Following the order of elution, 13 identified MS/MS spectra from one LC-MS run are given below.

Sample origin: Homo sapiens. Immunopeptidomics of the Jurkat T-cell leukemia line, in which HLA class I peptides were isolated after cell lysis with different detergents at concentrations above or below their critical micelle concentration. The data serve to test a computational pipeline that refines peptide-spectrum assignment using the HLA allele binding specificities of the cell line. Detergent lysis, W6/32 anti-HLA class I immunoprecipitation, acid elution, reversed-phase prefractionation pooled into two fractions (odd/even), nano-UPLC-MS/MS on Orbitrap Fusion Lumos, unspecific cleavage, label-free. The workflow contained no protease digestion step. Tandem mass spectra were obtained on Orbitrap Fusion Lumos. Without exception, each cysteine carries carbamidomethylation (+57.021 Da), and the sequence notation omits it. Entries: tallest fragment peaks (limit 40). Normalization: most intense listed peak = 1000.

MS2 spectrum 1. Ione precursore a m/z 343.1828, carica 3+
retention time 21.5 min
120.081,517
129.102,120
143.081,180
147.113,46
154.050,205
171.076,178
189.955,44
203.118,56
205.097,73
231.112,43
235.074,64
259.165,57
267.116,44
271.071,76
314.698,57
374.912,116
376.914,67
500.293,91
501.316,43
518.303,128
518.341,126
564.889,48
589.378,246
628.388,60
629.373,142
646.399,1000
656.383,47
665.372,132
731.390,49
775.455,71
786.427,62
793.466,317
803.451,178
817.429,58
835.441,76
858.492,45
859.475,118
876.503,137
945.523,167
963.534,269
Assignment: SM(ox)FGASRKK
Chance of being right: 99%
Error: -1.4 ppm; Cleavages seen: 5 of 8; Taxon: Homo sapiens
Peak labels: 646.399 y6; 120.081 imm F; 793.466 y7; 589.378 y5; 171.076 b2-CH4SO; 629.373 y6-NH3; 876.503 y8-CH4SO; 518.341 y4; 129.102 y1-H2O; 205.097 FG internal; 775.455 y7-H2O; 235.074 b2; 628.388 y6-H2O; 817.429 b8-CH4SO; 314.698 y6-H2O^2; 147.113 y1; 501.316 y4-NH3

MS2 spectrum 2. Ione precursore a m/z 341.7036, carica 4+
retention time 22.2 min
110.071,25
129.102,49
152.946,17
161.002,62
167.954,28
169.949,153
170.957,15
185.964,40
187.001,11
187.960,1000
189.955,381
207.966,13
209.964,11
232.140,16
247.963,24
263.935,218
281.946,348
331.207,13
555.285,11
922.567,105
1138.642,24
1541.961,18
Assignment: PKTDHRLGKVGR
Chance of being right: 90%
Error: +0.6 ppm; Cleavages seen: 4 of 11; Taxon: Homo sapiens
Peak labels: 922.567 y8; 110.071 imm H; 1138.642 y10; 232.140 y2; 331.207 y3

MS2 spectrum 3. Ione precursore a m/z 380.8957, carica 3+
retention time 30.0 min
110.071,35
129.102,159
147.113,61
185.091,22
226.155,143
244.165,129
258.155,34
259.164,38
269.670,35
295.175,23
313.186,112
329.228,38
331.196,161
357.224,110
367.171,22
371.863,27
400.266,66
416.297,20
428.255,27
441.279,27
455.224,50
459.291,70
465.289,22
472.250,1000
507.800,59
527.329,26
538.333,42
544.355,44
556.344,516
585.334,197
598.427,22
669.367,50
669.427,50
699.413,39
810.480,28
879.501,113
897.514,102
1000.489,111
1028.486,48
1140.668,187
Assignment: RTVDLPKSPK
Chance of being right: 99%
Error: -0.9 ppm; Cleavages seen: 8 of 9; Taxon: Homo sapiens
Peak labels: 472.250 b4; 556.344 y5; 585.334 b5; 1140.668 precursor; 331.196 y3; 129.102 y1-H2O; 226.155 y2-H2O; 244.165 y2; 879.501 b8-H2O; 313.186 y3-H2O; 357.224 b3; 897.514 b8; 459.291 y4; 147.113 y1; 455.224 b4-NH3; 669.427 y6; 538.333 y5-H2O; 329.228 a3; 269.670 y5-H2O^2; 258.155 b2; 810.480 b7; 441.279 y4-H2O; 185.091 SP internal

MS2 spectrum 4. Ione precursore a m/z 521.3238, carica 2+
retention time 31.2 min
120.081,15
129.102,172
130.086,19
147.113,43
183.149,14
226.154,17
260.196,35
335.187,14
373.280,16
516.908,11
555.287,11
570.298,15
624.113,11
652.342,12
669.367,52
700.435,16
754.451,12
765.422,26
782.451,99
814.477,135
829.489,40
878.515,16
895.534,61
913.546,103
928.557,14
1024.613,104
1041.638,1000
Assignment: KVNNNVLIK
Chance of being right: 99%
Error: -1.1 ppm; Cleavages seen: 7 of 8; Taxon: Homo sapiens
Peak labels: 1041.638 precursor; 129.102 y1-H2O; 814.477 y7; 913.546 y8; 782.451 b7; 895.534 b8; 669.367 b6; 147.113 y1; 260.196 y2; 765.422 b7-NH3; 130.086 y1-NH3; 700.435 y6; 373.280 y3; 878.515 b8-NH3; 570.298 b5; 335.187 b6^2; 754.451 a7; 652.342 b6-NH3

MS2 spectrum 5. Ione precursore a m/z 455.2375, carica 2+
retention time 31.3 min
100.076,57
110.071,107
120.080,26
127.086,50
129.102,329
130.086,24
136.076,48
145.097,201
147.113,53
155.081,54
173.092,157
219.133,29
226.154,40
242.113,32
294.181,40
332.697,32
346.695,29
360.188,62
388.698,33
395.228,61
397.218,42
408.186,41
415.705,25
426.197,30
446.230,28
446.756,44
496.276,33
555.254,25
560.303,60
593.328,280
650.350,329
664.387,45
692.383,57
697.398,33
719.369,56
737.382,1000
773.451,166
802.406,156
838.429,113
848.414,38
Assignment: ATSGPTTFK
Chance of being right: 99%
Error: +0.1 ppm; Cleavages seen: 8 of 8; Taxon: Homo sapiens
Peak labels: 737.382 y7; 129.102 y1-H2O; 650.350 y6; 593.328 y5; 145.097 a2; 173.092 b2; 838.429 y8; 360.188 y7-H2O^2; 395.228 y3; 719.369 y7-H2O; 155.081 b2-H2O; 147.113 y1; 294.181 y2; 496.276 y4; 242.113 b3-H2O; 446.230 precursor-H2O^2; 120.080 imm F; 130.086 y1-NH3

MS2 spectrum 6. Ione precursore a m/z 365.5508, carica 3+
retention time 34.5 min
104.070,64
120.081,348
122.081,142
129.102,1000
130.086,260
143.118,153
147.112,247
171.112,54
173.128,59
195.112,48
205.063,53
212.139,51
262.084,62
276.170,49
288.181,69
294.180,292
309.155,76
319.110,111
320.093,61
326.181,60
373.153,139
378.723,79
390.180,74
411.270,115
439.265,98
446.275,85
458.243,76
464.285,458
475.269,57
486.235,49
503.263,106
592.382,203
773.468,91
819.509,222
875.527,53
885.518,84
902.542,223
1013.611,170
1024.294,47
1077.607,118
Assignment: KM(ox)GGIKGLFK
Chance of being right: 99%
Error: -1.1 ppm; Cleavages seen: 6 of 9; Taxon: Homo sapiens
Peak labels: 129.102 y1-H2O; 464.285 y4; 120.081 imm F; 294.180 y2; 130.086 y1-NH3; 147.112 y1; 902.542 y9-CH4SO; 819.509 y8; 592.382 y5; 143.118 GI-CO internal; 373.153 b4-NH3; 503.263 b5; 439.265 b5-CH4SO; 446.275 y4-H2O; 390.180 b4; 288.181 y5-NH3^2; 262.084 M(ox)GG internal; 326.181 b4-CH4SO; 475.269 a5; 171.112 GI internal; 205.063 M(ox)G internal; 212.139 b2-CH4SO; 486.235 b5-NH3; 276.170 y2-H2O

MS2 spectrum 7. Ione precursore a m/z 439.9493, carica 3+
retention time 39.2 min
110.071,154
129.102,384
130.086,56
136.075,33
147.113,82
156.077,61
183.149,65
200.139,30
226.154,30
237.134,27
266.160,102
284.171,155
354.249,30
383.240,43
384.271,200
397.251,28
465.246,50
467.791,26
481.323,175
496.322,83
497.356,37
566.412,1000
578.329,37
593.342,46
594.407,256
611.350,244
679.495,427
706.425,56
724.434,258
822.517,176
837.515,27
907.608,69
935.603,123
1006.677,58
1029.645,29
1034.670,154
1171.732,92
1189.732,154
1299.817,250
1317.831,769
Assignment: RVKPIIDLVHK
Chance of being right: 99%
Error: -2.4 ppm; Cleavages seen: 8 of 10; Taxon: Homo sapiens
Peak labels: 566.412 a5; 1317.831 precursor; 129.102 y1-H2O; 724.434 y6; 594.407 b5; 611.350 y5; 384.271 b3; 822.517 b7; 481.323 b4; 284.171 y2; 1034.670 b9; 110.071 imm H; 935.603 b8; 266.160 y2-H2O; 1171.732 b10; 496.322 y4; 147.113 y1; 907.608 a8; 1006.677 a9; 706.425 y6-H2O; 130.086 y1-NH3; 465.246 DLVH internal; 593.342 y5-H2O; 383.240 y3; 226.154 KP internal; 354.249 b6^2; 237.134 VH internal; 837.515 y7; 467.791 y8^2

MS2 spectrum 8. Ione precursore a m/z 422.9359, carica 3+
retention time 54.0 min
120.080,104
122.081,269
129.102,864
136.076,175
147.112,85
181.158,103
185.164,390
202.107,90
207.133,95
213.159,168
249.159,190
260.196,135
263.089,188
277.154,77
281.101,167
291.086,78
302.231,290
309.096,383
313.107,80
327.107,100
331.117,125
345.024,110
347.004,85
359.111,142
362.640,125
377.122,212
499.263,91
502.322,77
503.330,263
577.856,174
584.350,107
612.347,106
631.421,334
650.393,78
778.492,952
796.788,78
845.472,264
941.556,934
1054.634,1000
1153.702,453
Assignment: IVLYFKLRSK
Chance of being right: 99%
Error: -0.1 ppm; Cleavages seen: 7 of 9; Taxon: Homo sapiens
Peak labels: 1054.634 y8; 778.492 y6; 941.556 y7; 129.102 y1-H2O; 1153.702 y9; 185.164 a2; 631.421 y5; 503.330 y4; 249.159 LY-CO internal; 136.076 imm Y; 213.159 b2; 120.080 imm F; 147.112 y1; 277.154 LY internal

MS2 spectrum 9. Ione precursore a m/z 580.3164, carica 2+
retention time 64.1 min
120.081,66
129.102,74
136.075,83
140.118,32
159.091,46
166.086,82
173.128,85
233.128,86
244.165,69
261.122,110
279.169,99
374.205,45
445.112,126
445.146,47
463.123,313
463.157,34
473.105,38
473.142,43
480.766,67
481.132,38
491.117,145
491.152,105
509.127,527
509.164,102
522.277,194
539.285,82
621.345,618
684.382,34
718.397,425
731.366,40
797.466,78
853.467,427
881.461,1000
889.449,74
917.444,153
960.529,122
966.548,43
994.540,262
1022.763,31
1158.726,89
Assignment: IRHDVPYLF
Chance of being right: 99%
Error: -0.3 ppm; Cleavages seen: 5 of 8; Taxon: Homo sapiens
Peak labels: 881.461 b7; 621.345 b5; 853.467 a7; 718.397 b6; 994.540 b8; 522.277 b4; 261.122 PY internal; 279.169 y2; 233.128 PY-CO internal; 136.075 imm Y; 166.086 y1; 539.285 y4; 120.081 imm F; 374.205 PYL internal; 966.548 a8

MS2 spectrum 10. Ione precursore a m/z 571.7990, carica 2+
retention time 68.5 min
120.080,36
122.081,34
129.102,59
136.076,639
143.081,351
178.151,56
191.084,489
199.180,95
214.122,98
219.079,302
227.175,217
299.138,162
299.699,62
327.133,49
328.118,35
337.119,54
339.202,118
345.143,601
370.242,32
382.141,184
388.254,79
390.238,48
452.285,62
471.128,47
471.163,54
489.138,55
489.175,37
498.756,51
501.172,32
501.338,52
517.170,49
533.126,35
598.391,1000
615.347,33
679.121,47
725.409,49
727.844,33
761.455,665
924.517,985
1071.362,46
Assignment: SMYYPLQLK
Chance of being right: 99%
Error: -0.6 ppm; Cleavages seen: 5 of 8; Taxon: Homo sapiens
Peak labels: 598.391 y5; 924.517 y7; 761.455 y6; 136.076 imm Y; 191.084 a2; 219.079 b2; 382.141 b3; 299.138 YY-CO internal; 339.202 PLQ internal; 388.254 y3; 452.285 PLQL internal; 299.699 y5^2; 129.102 y1-H2O; 501.338 y4; 327.133 YY internal; 370.242 y3-H2O

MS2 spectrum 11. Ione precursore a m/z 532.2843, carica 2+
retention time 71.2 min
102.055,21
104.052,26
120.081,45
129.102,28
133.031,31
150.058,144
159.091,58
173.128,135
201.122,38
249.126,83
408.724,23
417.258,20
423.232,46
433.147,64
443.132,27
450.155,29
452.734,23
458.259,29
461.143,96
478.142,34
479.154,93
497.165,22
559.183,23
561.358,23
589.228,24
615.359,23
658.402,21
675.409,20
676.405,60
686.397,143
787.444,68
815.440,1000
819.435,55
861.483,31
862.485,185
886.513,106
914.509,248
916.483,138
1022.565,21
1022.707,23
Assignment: FRLPTAEVM
Chance of being right: 99%
Error: +0.8 ppm; Cleavages seen: 6 of 8; Taxon: Homo sapiens
Peak labels: 815.440 b7; 914.509 b8; 150.058 y1; 686.397 b6; 916.483 y8; 886.513 a8; 249.126 y2; 787.444 a7; 120.081 imm F; 104.052 imm M; 615.359 b5; 658.402 a6; 102.055 imm E; 417.258 b3

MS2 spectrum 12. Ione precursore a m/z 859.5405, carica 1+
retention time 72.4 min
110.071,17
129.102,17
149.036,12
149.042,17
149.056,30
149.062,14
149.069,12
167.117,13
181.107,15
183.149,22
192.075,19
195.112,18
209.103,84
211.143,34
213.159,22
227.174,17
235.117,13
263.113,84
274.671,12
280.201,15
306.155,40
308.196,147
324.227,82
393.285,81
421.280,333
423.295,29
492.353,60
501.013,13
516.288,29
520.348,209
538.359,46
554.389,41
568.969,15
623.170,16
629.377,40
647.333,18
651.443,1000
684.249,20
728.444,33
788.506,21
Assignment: AHPPLLVL
Chance of being right: 99%
Error: +0.6 ppm; Cleavages seen: 6 of 7; Taxon: Homo sapiens
Peak labels: 651.443 y6; 421.280 PPLL internal; 520.348 PPLLV internal; 308.196 PPL internal; 209.103 b2; 324.227 PLL internal; 554.389 y5; 306.155 b3; 629.377 b6; 211.143 PL internal; 728.444 b7; 423.295 PLLV internal; 516.288 b5; 183.149 PL-CO internal; 213.159 y2-H2O; 788.506 y7; 195.112 PP internal; 110.071 imm H; 227.174 LL internal; 181.107 a2; 235.117 HP internal; 167.117 PP-CO internal

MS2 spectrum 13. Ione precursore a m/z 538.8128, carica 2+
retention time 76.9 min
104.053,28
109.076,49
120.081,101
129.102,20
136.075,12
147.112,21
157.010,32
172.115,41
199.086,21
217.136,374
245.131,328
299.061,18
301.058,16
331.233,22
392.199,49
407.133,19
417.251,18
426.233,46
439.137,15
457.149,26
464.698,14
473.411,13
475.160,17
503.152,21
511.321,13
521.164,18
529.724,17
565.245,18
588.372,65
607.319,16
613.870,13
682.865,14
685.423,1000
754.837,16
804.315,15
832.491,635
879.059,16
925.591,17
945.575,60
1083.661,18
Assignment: MLFPGSIALK
Chance of being right: 99%
Error: +1.0 ppm; Cleavages seen: 6 of 9; Taxon: Homo sapiens
Peak labels: 685.423 y7; 832.491 y8; 217.136 a2; 245.131 b2; 120.081 imm F; 588.372 y6; 945.575 y9; 392.199 b3; 426.233 PGSIA internal; 104.053 imm M; 331.233 y3; 147.112 y1; 129.102 y1-H2O